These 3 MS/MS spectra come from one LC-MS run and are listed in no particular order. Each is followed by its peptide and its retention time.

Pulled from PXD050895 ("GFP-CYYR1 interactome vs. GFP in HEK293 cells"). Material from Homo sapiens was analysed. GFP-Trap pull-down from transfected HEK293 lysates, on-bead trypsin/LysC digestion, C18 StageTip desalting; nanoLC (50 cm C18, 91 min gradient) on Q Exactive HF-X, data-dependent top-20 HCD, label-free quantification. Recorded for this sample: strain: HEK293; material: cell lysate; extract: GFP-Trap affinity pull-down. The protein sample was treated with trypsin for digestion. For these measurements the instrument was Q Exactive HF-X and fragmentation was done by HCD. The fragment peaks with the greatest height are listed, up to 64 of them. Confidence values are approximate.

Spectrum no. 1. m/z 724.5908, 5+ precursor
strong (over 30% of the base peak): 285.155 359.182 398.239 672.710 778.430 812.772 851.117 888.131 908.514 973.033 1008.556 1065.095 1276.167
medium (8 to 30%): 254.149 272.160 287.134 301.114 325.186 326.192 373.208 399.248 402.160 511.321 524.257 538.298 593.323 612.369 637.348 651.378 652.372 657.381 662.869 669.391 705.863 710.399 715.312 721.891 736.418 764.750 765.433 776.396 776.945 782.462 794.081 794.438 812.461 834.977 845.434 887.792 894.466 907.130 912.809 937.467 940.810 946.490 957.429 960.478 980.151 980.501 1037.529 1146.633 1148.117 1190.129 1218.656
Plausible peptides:
* NVALITGITGQDGSYLAEFLLEKGYEVHGIVRR (confidence 99%)
Fragment annotation:
internal ITG-H2O: 254.149
internal ITG: 272.160
b3: 285.155
internal TGQ: 287.134
internal GQD: 301.114
internal TGIT: 373.208
b4: 398.239
internal TGQD: 402.160
b5: 511.321
y10^2: 593.323
b6: 612.369
b7-H2O: 651.378
b7-NH3: 652.372
y11^2: 657.381
b7: 669.391
y17^3: 672.710
y18^3: 710.399
y12^2: 721.891
y19^3: 764.750
y13^2: 778.430
b8: 782.462
y21^3: 812.772
y14^2: 834.977
y22^3: 851.117
y15^2: 908.514
y24^3: 912.809
y25^3: 946.490
y16^2: 973.033
y17^2: 1008.556
y18^2: 1065.095
y19^2: 1146.633
y20^2: 1190.129
y21^2: 1218.656
y22^2: 1276.167
Elution time: 89.9 minutes

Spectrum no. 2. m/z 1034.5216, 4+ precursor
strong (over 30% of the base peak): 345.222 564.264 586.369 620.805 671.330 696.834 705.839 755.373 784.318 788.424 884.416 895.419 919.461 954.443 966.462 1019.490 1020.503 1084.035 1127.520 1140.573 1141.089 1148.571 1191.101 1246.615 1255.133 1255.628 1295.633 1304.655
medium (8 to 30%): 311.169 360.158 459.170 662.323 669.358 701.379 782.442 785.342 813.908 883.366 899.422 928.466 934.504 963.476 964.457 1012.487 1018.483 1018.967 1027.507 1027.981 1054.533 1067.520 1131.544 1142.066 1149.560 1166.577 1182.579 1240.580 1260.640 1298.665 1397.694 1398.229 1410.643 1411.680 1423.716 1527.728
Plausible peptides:
* [Acetyl]-AETDPKTVQDLTSVVQTLLQQMQDKFQTMSDQIIGR (confidence 98%)
Fragment annotation:
y3: 345.222
b4: 459.170
b10^2: 564.264
y5: 586.369
b11^2: 620.805
b12-H2O^2: 662.323
internal PKTVQD: 669.358
b12^2: 671.330
b13-H2O^2: 705.839
b14-H2O^2: 755.373
y7: 788.424
b15^2: 813.908
y15^2: 899.422
y8: 919.461
b17^2: 928.466
y16-H2O^2: 954.443
y16^2: 963.476
b9: 1012.487
y17-H2O^2: 1018.483
y17-NH3^2: 1018.967
y9: 1020.503
y17^2: 1027.507
y18^2: 1084.035
b10: 1127.520
y10-NH3: 1131.544
y19^2: 1140.573
y10: 1148.571
y20-NH3^2: 1182.579
y20^2: 1191.101
y21-NH3^2: 1246.615
y21^2: 1255.133
y21^2 isotope: 1255.628
y11: 1295.633
y22^2: 1304.655
y24^2: 1397.694
b13-NH3: 1411.680
y12: 1423.716
b14: 1527.728
Elution time: 106.1 minutes

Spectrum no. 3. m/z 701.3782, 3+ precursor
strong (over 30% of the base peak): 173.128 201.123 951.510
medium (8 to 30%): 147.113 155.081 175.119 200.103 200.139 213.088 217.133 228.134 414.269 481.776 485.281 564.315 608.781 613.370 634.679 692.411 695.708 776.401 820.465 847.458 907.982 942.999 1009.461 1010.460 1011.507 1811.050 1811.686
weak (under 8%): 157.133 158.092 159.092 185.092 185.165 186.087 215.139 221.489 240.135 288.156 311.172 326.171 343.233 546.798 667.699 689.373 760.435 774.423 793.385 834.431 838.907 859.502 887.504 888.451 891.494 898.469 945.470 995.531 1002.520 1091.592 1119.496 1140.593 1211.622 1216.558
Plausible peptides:
* TVSPDRLELEAAQKFLER (confidence 99%)
Fragment annotation:
y1-NH3: 158.092
a2: 173.128
y1: 175.119
internal SP: 185.092
internal AQ: 200.103
b2: 201.123
internal PD: 213.088
b3: 288.156
y8^2: 481.776
y4: 564.315
y16^3: 634.679
y17^3: 667.699
y5: 692.411
p-NH3^3: 695.708
y6: 820.465
b15-H2O^2: 834.431
y7: 891.494
b8: 898.469
y15^2: 907.982
y16-NH3^2: 942.999
y16^2: 951.510
y9: 1091.592
b10: 1140.593
b11: 1211.622
Elution time: 67.1 minutes